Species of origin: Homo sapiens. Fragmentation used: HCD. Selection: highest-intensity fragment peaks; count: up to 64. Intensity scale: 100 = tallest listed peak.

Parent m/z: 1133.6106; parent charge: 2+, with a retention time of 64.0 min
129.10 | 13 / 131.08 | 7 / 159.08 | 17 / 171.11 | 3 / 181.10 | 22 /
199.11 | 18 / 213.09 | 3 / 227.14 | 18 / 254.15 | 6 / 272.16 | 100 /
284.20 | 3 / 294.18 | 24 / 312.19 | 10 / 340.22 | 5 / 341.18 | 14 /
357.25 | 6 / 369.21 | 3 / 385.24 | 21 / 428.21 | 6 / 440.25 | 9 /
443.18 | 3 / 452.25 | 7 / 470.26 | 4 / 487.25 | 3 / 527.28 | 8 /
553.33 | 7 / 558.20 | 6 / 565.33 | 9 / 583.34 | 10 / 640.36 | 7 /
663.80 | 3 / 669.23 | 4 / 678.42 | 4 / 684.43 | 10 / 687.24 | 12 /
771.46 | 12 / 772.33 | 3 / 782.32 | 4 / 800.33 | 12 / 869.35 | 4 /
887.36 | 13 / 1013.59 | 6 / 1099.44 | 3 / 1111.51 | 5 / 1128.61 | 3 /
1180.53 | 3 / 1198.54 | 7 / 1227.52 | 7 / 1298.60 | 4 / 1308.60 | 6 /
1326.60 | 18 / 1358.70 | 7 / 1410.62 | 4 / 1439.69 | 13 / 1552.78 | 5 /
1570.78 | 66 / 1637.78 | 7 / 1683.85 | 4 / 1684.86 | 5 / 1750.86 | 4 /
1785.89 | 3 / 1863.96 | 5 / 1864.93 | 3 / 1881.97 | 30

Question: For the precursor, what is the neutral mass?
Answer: Result 2265.207 Da; calc: (m/z − 1.00728) × 2.

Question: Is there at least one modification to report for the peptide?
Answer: No, nothing to report.

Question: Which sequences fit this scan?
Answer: SALLPTIPDTEDEISPDKVIL
ID confidence: near certain
Close rivals: none

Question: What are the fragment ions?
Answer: 131.08 is a2, 159.08 is b2, 171.11 is int. PT-CO, 181.10 is int. PT-H2O, 199.11 is int. PT, 213.09 is int. PD, 254.15 is b3-H2O, 272.16 is b3, 294.18 is int. LPT-H2O, 312.19 is int. LPT, 341.18 is int. PDK, 357.25 is a4, 385.24 is b4, 428.21 is int. SPDK, 440.25 is int. PDKV, 443.18 is int. PDTE, 553.33 is int. PDKVI, 558.20 is int. PDTED, 565.33 is b6-H2O, 583.34 is b6, 678.42 is b7-H2O, 684.43 is y6, 687.24 is int. PDTEDE, 771.46 is y7, 1013.59 is y9, 1128.61 is y10, 1358.70 is y12, 1552.78 is y14-H2O, 1570.78 is y14, 1683.85 is y15, 1684.86 is y15 isotope, 1863.96 is y17-H2O, 1864.93 is y17-NH3, 1881.97 is y17

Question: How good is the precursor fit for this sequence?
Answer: That is an error of +3.3 ppm, since the calculated m/z is 1133.6069.

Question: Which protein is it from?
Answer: Protein cereblon (CRBN, Q96SW2), residues 420 to 440.

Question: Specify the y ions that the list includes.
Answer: y6, y7, y9, y10, y12, y14, y15 and y17.

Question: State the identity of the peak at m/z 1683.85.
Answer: m/z 1683.85 is due to y15, that is, the last 15 residues (IPDTEDEISPDKVIL), charge 1+.